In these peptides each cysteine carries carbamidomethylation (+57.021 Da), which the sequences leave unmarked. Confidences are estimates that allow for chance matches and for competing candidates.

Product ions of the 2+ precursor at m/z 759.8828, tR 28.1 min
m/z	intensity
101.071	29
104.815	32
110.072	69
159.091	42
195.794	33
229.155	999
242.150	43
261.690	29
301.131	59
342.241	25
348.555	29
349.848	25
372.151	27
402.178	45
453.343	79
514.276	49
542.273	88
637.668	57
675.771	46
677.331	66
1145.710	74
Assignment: IQYHYTNEQLPL
Match confidence: likely, 80%
Measured neutral mass: 1517.751 Da
What each peak is:
101.07,imm Q
110.07,imm H
229.16,y2
242.15,b2
301.13,internal YH
342.24,y3
372.15,internal NEQ
402.18,internal HYT
514.28,a4
542.27,b4

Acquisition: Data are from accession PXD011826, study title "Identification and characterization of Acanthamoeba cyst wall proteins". This one is from Acanthamoeba castellanii str. Neff. Experimental condition: strain: Neff; material: purified mature cyst walls. Digestion was done with trypsin.